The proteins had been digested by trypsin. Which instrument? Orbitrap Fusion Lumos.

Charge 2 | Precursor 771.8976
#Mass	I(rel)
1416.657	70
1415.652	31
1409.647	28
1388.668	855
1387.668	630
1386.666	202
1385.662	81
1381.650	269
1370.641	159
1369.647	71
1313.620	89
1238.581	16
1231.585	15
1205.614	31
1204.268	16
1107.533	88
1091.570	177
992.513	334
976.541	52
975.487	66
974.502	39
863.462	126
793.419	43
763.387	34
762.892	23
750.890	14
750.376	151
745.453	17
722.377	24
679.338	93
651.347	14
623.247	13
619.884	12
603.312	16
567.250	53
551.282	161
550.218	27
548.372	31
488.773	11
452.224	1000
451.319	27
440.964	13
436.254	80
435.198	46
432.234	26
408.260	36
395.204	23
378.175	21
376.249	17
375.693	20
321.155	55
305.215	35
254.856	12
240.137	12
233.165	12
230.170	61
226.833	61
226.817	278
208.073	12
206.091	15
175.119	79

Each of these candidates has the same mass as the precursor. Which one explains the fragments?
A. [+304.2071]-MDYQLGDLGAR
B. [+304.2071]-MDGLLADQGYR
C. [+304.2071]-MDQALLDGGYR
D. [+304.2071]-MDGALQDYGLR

The peptide is [+304.2071]-MDQALLDGGYR (C). b and y ions that find a matching peak: 5 for A, 7 for B, 15 for C and 6 for D.

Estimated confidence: 0.99
What each peak is:
y1 +R: 175.12
y3 +GY: 395.20
y4 +G: 452.22
y5 +D: 567.25
y7 +LL: 793.42
y9 +QA: 992.51
y10 +D: 1107.53
b1 +[+304.2071]-M: 436.25
b2 +D: 551.28
b3 +Q: 679.34
b4 +A: 750.38
b5 +L: 863.46
b6 +L: 976.54
b7 +D: 1091.57
b9 +GG: 1205.61
y2-NH3: 321.16
y3-NH3: 378.18
y4-NH3: 435.20
y9-H2O: 974.50
y9-NH3: 975.49
a1: 408.26
a3: 651.35
a4: 722.38
prec-H2O(2+): 762.89
prec-NH3(2+): 763.39
whole tag: 305.22